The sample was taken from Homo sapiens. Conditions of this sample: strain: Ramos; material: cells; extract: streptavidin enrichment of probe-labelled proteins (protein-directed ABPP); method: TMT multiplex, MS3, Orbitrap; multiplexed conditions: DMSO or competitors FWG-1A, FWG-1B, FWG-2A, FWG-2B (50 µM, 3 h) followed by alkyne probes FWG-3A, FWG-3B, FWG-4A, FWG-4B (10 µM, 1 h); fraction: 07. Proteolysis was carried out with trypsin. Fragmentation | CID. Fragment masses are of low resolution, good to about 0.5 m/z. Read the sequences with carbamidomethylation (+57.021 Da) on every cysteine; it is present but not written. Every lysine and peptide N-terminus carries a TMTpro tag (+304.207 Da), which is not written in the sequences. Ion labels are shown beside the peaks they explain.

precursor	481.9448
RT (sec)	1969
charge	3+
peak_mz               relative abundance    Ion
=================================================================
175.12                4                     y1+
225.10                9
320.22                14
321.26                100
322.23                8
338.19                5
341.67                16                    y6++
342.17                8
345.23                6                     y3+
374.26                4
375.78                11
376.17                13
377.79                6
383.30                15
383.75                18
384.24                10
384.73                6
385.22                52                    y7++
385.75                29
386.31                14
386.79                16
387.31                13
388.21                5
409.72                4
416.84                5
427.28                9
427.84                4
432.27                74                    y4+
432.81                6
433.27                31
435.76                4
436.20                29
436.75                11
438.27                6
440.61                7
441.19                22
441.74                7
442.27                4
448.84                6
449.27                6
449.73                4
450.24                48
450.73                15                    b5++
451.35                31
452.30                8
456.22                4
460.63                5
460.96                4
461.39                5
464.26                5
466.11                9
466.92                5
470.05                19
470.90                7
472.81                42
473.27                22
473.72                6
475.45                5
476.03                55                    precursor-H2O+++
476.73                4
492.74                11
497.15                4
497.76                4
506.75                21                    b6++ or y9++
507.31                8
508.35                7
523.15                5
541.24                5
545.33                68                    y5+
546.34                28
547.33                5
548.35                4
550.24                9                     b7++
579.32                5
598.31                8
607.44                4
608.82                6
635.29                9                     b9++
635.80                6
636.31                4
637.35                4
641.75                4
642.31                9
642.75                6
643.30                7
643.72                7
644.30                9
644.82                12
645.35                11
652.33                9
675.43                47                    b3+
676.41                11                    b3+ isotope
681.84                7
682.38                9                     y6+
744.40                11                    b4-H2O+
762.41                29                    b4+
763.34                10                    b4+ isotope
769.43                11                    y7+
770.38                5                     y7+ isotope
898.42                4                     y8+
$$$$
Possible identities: {"QLESHLSLGR": 0.99}
Molecular formula: C56[13C]7H107N17[15N]2O19; Calculated monoisotopic mass: 1442.8166 Da; Error: -2.8 ppm; Cleavages seen: 7 of 9; Observed mass: 1442.813 Da; Order taken from the database: Q1-L2, L8-G9